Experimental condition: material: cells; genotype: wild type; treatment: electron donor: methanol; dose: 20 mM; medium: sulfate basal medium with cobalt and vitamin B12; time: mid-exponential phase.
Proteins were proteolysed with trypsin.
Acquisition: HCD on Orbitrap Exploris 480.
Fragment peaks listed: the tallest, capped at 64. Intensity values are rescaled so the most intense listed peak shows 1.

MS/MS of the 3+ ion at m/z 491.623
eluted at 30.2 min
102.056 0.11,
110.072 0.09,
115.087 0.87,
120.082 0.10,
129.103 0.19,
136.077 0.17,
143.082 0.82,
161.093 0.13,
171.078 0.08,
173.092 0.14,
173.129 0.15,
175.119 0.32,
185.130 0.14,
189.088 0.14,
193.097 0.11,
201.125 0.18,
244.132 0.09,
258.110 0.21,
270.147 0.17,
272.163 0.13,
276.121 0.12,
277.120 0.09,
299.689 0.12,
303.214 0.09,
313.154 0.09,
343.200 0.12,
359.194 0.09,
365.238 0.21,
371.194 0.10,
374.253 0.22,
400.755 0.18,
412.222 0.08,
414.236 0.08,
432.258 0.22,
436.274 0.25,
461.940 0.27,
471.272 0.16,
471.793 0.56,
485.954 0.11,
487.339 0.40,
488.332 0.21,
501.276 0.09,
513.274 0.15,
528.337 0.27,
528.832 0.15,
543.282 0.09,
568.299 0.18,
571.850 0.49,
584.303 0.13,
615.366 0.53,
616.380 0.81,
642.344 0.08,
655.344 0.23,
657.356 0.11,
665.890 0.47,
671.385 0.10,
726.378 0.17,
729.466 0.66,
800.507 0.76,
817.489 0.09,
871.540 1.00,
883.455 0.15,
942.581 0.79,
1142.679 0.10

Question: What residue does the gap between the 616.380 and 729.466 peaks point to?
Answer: The two peaks differ by 113.086; this matches leucine or isoleucine (L/I), residue mass 113.084.

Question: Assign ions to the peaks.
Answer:
y8: 871.540
a2: 115.087
b2: 143.082
y5: 616.380
y9: 942.581
y7: 800.507
y6: 729.466
y9++: 471.793
y12++: 615.366
y11++: 571.850
y13++: 665.890
y4: 487.339
y1: 175.119
y10++: 528.337
y8++: 436.274
b8-H2O: 655.344
y3: 374.253
y6++: 365.238
internal TSS-H2O: 258.110
y7++: 400.755
internal SL: 201.125
b9-H2O: 726.378
b6-H2O: 513.274
internal SL-CO: 173.129
internal AT: 173.092
internal LA: 185.130
internal TS: 189.088
internal TS-CO: 161.093
internal SLA: 272.163
b7-H2O: 584.303
internal SLAA: 343.200
y5-H2O++: 299.689
internal TSS: 276.121
imm E: 102.056
y11: 1142.679
y2: 303.214
internal SSLA: 359.194
b3: 244.132
b4-H2O: 313.154
internal TS-H2O: 171.078

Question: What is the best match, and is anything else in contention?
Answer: AATSSLAAALELAKR
Certainty: high

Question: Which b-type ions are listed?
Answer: b2 and b3.

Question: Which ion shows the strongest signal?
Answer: That's y8 at m/z 871.540, in other words the last 8 residues (AALELAKR), charge 1+.

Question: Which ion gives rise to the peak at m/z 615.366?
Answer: m/z: 615.366 | Ion: y12++ | Description: the last 12 residues (SSLAAALELAKR), charge 2+